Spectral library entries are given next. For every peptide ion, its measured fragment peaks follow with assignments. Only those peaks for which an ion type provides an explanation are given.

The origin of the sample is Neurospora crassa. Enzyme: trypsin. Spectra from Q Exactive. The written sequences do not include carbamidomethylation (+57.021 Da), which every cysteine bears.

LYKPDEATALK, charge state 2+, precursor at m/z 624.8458
972.541:0.06 "y9"
844.440:0.43 "y8"
826.428:0.06 "y8-18"
747.387:0.04 "y7"
632.361:0.06 "y6"
585.252:0.07 "int PDEATA"
514.218:0.04 "int PDEAT"
503.319:0.04 "y5"
486.774:0.05 "y9^2"
478.258:0.03 "y9-17^2"
432.282:0.04 "y4"
422.721:0.04 "y8^2"
413.166:0.08 "int PDEA"
342.129:0.07 "int PDE"
331.233:0.04 "y3"
260.197:0.05 "y2"
249.160:0.21 "a2"
147.113:0.11 "y1"
136.076:0.25 "imm Y"
130.086:0.08 "y1-17"
129.102:1.00 "y1-18"
Probability: 99%